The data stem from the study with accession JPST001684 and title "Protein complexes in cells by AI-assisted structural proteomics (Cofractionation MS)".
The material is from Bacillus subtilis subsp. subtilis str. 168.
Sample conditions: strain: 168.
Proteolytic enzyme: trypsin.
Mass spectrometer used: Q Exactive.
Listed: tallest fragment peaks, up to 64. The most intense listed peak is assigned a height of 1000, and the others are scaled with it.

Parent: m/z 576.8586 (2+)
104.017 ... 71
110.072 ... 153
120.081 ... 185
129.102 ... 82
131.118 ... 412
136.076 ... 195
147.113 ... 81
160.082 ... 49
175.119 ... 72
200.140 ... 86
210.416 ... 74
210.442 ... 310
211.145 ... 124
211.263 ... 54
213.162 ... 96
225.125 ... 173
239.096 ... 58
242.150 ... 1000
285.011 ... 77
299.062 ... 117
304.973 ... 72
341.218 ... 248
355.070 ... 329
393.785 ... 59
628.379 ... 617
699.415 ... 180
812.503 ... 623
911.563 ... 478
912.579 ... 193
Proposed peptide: LQVLAPIVSGR
Est. probability: 99%
Lower-ranked matches: none in contention
Modifications: none | Explained intensity: 58% | Protein's organism: Bacillus subtilis | Order not shown by the fragments: L1-Q2, P6-G10
Peaks accounted for: 175.119 y1+, 211.145 int. PI, 213.162 int. VL, 225.125 b2-NH3+, 242.150 b2+, 341.218 b3+, 628.379 y6+, 699.415 y7+, 812.503 y8+, 911.563 y9+